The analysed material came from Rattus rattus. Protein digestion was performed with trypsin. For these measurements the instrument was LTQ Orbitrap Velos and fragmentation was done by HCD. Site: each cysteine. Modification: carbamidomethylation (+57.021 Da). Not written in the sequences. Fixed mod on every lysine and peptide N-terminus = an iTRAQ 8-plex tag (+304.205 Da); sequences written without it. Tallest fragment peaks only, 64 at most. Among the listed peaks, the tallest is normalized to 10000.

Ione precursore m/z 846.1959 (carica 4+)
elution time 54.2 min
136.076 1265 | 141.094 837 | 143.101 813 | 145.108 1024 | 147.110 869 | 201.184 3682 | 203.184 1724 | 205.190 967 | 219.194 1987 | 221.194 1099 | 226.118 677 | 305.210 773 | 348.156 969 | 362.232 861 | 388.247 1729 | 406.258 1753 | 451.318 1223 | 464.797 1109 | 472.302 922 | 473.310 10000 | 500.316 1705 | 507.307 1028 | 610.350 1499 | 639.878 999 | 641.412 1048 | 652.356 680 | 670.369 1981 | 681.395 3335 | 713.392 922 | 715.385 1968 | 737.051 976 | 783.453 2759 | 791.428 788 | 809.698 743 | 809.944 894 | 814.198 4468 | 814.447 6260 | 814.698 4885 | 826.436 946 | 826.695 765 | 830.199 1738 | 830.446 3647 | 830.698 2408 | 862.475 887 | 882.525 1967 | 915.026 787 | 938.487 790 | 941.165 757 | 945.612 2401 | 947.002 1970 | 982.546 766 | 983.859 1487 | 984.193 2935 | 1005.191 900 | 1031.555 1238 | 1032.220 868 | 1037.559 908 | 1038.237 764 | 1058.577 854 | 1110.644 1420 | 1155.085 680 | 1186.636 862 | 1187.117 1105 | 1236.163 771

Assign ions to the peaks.
m/z 451.318: y1 +K
m/z 945.612: y5
m/z 473.310: y5++
m/z 639.878: y8++ +GFE
m/z 713.392: y9++ +M[+15.9949]
m/z 406.258: b1 +T
m/z 507.307: b2 +T
m/z 670.369: b3 +Y
m/z 783.453: b4 +L
m/z 882.525: b5 +V
m/z 1110.644: b7 +LD
m/z 791.428: b11++
m/z 464.797: y5-NH3++
m/z 681.395: y9-CH4SO++
m/z 652.356: b3-H2O
m/z 830.199: precursor-CH4SO++++
m/z 136.076: imm Y
m/z 305.210: tag ion
m/z 830.446: precursor-CH4SO++++ M+1
m/z 830.698: precursor-CH4SO++++ M+2

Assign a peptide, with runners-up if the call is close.
TTYLVLDEADRM[+15.9949]LDM[+15.9949]GFEPQIRK - 0.99

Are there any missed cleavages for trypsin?
The count is 2, after R11 and R22.

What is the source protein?
Probable ATP-dependent RNA helicase DDX5 (Ddx5, A0A8I6G4Y3, Rattus norvegicus), residues 244 to 266.